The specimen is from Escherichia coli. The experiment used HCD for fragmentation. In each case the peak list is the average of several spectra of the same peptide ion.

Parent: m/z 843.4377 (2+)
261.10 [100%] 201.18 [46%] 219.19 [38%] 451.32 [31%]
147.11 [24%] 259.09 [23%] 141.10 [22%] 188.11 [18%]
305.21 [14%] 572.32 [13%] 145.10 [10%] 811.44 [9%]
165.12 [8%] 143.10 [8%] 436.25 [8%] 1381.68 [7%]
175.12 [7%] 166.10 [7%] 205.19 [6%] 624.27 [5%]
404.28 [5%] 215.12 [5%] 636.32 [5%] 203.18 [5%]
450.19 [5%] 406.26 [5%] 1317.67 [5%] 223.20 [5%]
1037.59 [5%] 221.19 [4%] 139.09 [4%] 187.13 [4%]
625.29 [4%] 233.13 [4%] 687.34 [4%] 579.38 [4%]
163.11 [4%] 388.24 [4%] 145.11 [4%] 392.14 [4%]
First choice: (+304.21)-TLTISDN(+0.98)GVGM(+15.99)TR
Match probability: 90%
Close rivals: nothing close
PTMs: an iTRAQ 8-plex tag on the N-terminus, deamidation on N7 and oxidation on M11 | Chemical formula: C62[13C]7H120N19[15N]O26S | Calculated mass: 1684.8609 Da | Cleavages seen: 3 of 12 | Protein: Chaperone protein HtpG (htpG, P0A6Z3) | Position in protein: 75-87 | Species: Escherichia coli | Residues whose order the peaks leave open: L2-N7, G8-T12
Annotated peaks:
261.10 [100%](unassigned) 201.18 [46%](unassigned) 219.19 [38%](unassigned) 451.32 [31%](unassigned)
147.11 [24%](unassigned) 259.09 [23%](unassigned) 141.10 [22%](unassigned) 188.11 [18%](unassigned)
305.21 [14%](whole tag) 572.32 [13%](y6-64) 145.10 [10%](unassigned) 811.44 [9%](p-64^2)
165.12 [8%](unassigned) 143.10 [8%](unassigned) 436.25 [8%](unassigned) 1381.68 [7%](unassigned)
175.12 [7%](y1) 166.10 [7%](unassigned) 205.19 [6%](unassigned) 624.27 [5%](unassigned)
404.28 [5%](unassigned) 215.12 [5%](unassigned) 636.32 [5%](y6) 203.18 [5%](unassigned)
450.19 [5%](unassigned) 406.26 [5%](b1) 1317.67 [5%](unassigned) 223.20 [5%](unassigned)
1037.59 [5%](unassigned) 221.19 [4%](unassigned) 139.09 [4%](unassigned) 187.13 [4%](unassigned)
625.29 [4%](unassigned) 233.13 [4%](unassigned) 687.34 [4%](y7-64) 579.38 [4%](unassigned)
163.11 [4%](unassigned) 388.24 [4%](unassigned) 145.11 [4%](unassigned) 392.14 [4%](unassigned)